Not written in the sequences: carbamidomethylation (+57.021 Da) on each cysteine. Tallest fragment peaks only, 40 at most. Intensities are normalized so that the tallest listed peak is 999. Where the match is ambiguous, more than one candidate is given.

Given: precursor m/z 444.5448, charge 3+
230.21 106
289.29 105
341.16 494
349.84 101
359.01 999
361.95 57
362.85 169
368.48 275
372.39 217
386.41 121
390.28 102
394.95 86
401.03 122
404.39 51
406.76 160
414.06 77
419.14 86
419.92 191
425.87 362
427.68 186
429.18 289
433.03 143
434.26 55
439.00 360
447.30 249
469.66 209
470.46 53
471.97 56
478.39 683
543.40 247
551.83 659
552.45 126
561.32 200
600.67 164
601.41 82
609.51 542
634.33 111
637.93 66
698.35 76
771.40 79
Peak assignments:
230.21	b3
289.29	y3
349.84	y7^2
368.48	y10^3
386.41	b7^2
390.28	y4
406.76	y11^3
425.87	y12^3
427.68	y8^2
439.00	p-H2O^3
447.30	y5
471.97	b9^2
478.39	y9^2
551.83	y10^2
561.32	y6
609.51	y11^2
634.33	b6
637.93	y12^2
698.35	y7
771.40	b7
Possible identities:
1. GGDFTRHNGTGGR: very high
Modified residues: none | Explained intensity: 54% | Bond coverage: 10 of 12 | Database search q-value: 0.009 | Precursor neutral mass: 1330.613 Da | Peptide ends: one end was not made by the enzyme | Order not fixed by the main ion series: G11-R13

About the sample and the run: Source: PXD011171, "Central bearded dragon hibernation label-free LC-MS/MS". The sample was obtained from Pogona vitticeps. The digesting enzyme was trypsin. Run on Orbitrap Fusion Lumos. Fragment tolerance: 0.5 m/z.